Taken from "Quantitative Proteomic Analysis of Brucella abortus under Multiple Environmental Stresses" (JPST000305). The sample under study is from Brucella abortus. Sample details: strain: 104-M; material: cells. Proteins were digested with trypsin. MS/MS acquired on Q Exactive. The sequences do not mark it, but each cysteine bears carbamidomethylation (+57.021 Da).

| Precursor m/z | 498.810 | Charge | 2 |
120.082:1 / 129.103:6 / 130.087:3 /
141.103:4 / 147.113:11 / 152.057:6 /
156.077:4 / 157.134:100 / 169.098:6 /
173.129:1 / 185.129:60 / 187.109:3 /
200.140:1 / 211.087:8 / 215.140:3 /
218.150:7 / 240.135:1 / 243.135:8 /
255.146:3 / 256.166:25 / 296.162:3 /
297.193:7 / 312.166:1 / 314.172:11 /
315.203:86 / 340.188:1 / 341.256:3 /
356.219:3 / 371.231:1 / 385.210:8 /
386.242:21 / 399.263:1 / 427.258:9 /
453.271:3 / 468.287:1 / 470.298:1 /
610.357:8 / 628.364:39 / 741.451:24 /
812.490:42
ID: ALAIELAPAK (99%)
Molecular formula: C46H81N11O13
Cleavages seen: 7 of 9
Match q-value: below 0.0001
From protein: Oxidoreductase, short-chain dehydrogenase/reductase family (BruAb2_0953, Q576U9)
Precursor neutral mass: 995.605 Da
Order not fixed by the main ion series: A1-L2, E5-L6
Assignments:
mz,ion
129.103,y1-H2O
130.087,y1-NH3
141.103,internal AP-CO
147.113,y1
157.134,a2
169.098,internal AP
185.129,b2
200.140,y2-H2O
215.140,internal IE-CO
218.150,y2
240.135,internal APA
243.135,internal IE
256.166,b3
296.162,internal AIE-H2O
297.193,y3-H2O
314.172,internal AIE
315.203,y3
356.219,internal IEL
371.231,y7²⁺
386.242,y4
427.258,internal LAIE
610.357,y6-H2O
628.364,y6
741.451,y7
812.490,y8